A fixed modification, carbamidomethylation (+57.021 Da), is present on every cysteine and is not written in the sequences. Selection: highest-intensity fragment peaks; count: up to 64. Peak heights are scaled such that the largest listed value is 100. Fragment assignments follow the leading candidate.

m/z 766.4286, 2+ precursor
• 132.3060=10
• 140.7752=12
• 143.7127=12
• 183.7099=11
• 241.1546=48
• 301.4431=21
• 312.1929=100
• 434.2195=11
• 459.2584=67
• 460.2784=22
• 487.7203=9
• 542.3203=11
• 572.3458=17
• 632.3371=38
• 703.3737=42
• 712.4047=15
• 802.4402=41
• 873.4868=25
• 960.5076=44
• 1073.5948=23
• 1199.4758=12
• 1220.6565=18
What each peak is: 632.3371 -> y6, 703.3737 -> y7, 802.4402 -> y8, 873.4868 -> y9, 960.5076 -> y10, 1073.5948 -> y11, 1220.6565 -> y12, 241.1546 -> b2, 312.1929 -> b3, 459.2584 -> b4, 572.3458 -> b5, 712.4047 -> b7-H2O
Ranked matches:
* [Formyl]-VLAFLSAVAGDALTR: good, 90%
Formula: C69H114N18O21; Precursor mass error: +1.3 ppm; Bond coverage: 8 of 14; From protein: Stalled ribosome sensor GCN1 (gcn1, A0AC58G8S1); Residues: 2089-2103; Protein's organism: Danio rerio; Neutral mass: 1530.843 Da

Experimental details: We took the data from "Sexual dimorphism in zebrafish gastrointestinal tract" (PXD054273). The biological material was derived from Danio rerio. The digesting enzyme was trypsin. Data were collected with HCD fragmentation on Q Exactive HF.